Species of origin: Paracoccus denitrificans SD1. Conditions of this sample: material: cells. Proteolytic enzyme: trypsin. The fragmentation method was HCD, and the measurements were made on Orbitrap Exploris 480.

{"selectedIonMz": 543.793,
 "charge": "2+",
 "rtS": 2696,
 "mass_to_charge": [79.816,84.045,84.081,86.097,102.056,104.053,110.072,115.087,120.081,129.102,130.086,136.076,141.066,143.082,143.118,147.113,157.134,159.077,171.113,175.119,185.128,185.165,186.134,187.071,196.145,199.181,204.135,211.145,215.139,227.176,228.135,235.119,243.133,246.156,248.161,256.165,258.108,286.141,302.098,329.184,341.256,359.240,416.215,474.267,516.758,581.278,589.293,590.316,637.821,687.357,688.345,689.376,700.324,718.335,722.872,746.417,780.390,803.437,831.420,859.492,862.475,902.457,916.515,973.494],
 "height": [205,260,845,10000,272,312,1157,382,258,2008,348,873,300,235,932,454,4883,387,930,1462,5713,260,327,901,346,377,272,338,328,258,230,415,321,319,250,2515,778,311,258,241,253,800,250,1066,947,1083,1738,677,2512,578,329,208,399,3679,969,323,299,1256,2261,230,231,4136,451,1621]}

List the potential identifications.
LAALEDDLAR
Chance of being right: 99%
Other possibilities: none

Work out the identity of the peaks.
m/z 175.12: y1
m/z 246.16: y2
m/z 359.24: y3
m/z 474.27: y4
m/z 589.29: y5
m/z 718.34: y6
m/z 831.42: y7
m/z 416.22: y7 2+
m/z 902.46: y8
m/z 973.49: y9
m/z 185.13: b2
m/z 256.17: b3
m/z 286.14: y5-H2O 2+
m/z 700.32: y6-H2O
m/z 157.13: a2
m/z 115.09: int AA-CO
m/z 143.08: int AA
m/z 215.14: int LE-CO
m/z 243.13: int LE
m/z 84.05: imm. E-H2O
m/z 86.10: imm. L/I
m/z 102.06: imm. E
m/z 186.13: b2 M+1

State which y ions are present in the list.
y1, y2, y3, y4, y5, y6, y7, y8 and y9.